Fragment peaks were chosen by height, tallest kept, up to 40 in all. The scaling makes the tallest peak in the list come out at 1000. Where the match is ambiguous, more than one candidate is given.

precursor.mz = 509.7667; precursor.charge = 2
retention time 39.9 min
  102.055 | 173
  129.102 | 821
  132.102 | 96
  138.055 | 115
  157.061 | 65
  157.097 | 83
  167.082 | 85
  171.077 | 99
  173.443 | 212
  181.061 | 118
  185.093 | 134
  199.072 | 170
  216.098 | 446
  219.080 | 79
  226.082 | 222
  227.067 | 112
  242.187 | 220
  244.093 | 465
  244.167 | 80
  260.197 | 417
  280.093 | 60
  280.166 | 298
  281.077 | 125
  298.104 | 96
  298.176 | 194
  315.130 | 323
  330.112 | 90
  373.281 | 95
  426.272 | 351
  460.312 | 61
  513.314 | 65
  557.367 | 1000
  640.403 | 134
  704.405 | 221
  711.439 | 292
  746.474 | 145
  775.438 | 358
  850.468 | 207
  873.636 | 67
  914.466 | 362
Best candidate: NEAM(+15.99)PSLKI
ID confidence: very high, 99%
Modified residues: oxidation on M4 | Bonds covered: 7 of 8 | Source protein: Keratinocyte-associated transmembrane protein 2 (KCT2, Q8NC54) | Residues: 251-259 | Organism: Homo sapiens | Order not shown by the fragments: N1-E2
Fragment ions:
  102.055 | 173 imm(E)
  129.102 | 821 ?
  132.102 | 96 y1
  138.055 | 115 ?
  157.061 | 65 ?
  157.097 | 83 int. PS-CO
  167.082 | 85 int. PS-H2O
  171.077 | 99 ?
  173.443 | 212 ?
  181.061 | 118 ?
  185.093 | 134 int. PS
  199.072 | 170 ?
  216.098 | 446 a2
  219.080 | 79 int. AM(+15.99)
  226.082 | 222 b2-H2O
  227.067 | 112 b2-NH3
  242.187 | 220 y2-H2O
  244.093 | 465 b2
  244.167 | 80 ?
  260.197 | 417 y2
  280.093 | 60 ?
  280.166 | 298 int. PSL-H2O
  281.077 | 125 ?
  298.104 | 96 b3-NH3
  298.176 | 194 int. PSL
  315.130 | 323 b3
  330.112 | 90 ?
  373.281 | 95 y3
  426.272 | 351 int. PSLK
  460.312 | 61 y4
  513.314 | 65 ?
  557.367 | 1000 y5
  640.403 | 134 y6-CH4SO
  704.405 | 221 y6
  711.439 | 292 y7-CH4SO
  746.474 | 145 ?
  775.438 | 358 y7
  850.468 | 207 ?
  873.636 | 67 ?
  914.466 | 362 ?

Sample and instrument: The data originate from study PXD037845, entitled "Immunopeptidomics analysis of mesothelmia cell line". Organism(s): Homo sapiens. Data were acquired on peptides that had not been treated with a protease. Acquisition was done on Orbitrap Fusion.